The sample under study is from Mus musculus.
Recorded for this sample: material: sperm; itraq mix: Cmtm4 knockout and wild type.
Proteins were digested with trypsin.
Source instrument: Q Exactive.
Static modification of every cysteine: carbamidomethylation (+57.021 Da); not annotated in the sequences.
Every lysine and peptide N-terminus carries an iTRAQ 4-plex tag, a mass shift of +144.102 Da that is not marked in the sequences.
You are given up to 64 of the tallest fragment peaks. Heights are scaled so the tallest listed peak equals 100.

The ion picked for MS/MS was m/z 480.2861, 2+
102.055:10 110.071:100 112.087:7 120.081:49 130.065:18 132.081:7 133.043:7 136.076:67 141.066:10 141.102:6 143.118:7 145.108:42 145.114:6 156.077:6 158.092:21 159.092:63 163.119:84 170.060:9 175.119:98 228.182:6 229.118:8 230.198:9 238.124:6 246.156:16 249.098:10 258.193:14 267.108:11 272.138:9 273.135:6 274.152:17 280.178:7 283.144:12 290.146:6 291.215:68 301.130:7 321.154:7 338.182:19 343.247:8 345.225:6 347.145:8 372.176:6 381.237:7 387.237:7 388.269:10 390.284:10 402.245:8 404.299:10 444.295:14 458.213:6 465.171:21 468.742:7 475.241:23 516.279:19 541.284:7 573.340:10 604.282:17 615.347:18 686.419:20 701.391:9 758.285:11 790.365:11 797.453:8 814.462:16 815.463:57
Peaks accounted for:
- y(1), 175.119
- y(3), 345.225
- y(4), 444.295
- y(5), 573.340
- y(6), 686.419
- b(1), 274.152
- b(2), 387.237
- b(3), 516.279
- b(4), 615.347
- y(1)-NH3, 158.092
- a(1), 246.156
- Imm-E, 102.055
- Imm-R-NH3, 112.087
- whole tag, 145.108
Hits:
1) ELEVAVR, probability 0.95
Modified residues: only the fixed ones
Formula: C39[13C]3H74N11[15N]O13
Calculated mass: 958.5569 Da
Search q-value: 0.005
Protein's organism: Mus musculus
Observed mass: 958.558 Da